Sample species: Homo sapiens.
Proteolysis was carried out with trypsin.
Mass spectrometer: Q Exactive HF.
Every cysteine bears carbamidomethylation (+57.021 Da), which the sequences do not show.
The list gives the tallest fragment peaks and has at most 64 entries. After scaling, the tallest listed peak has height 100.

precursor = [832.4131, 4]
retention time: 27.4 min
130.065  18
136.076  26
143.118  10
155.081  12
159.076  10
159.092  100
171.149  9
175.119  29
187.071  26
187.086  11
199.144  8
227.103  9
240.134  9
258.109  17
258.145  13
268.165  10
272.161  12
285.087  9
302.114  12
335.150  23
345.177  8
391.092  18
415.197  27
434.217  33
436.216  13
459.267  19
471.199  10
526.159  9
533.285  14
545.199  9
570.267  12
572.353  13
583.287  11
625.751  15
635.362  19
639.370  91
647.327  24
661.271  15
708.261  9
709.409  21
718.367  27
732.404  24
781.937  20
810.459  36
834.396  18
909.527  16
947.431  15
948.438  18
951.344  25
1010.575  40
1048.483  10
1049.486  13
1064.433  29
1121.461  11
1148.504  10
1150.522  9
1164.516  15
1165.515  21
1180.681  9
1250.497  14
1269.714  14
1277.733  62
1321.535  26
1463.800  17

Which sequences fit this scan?
EDHYYEGGIGEAVSSAVVGEPGITVTHLAVNR
How sure: 99%
Lower-ranked matches: nothing close

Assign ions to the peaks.
y1 (175.119) | y4 (459.267) | y5 (572.353) | y6 (709.409) | y7 (810.459) | y8 (909.527) | y9 (1010.575) | y11 (1180.681) | y12 (1277.733) | y12 2+ (639.370) | y14 (1463.800) | y14 2+ (732.404) | y15 2+ (781.937) | b4 (545.199) | b5 (708.261) | b8 (951.344) | b9 (1064.433) | b10 (1121.461) | b11 (1250.497) | b11 2+ (625.751) | b12 (1321.535) | b12 2+ (661.271) | internal PG (155.081) | internal SA (159.076) | internal VV-CO (171.149) | internal EG (187.071) | internal VV (199.144) | internal EP (227.103) | internal AVS-H2O (240.134) | internal GEA (258.109) | internal AVS (258.145) | internal PGI (268.165) | internal GIT (272.161) | internal AVSS (345.177) | Y immonium (136.076)

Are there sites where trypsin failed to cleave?
Zero.

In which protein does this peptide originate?
Transketolase (TKT, P29401), residues 560 to 591.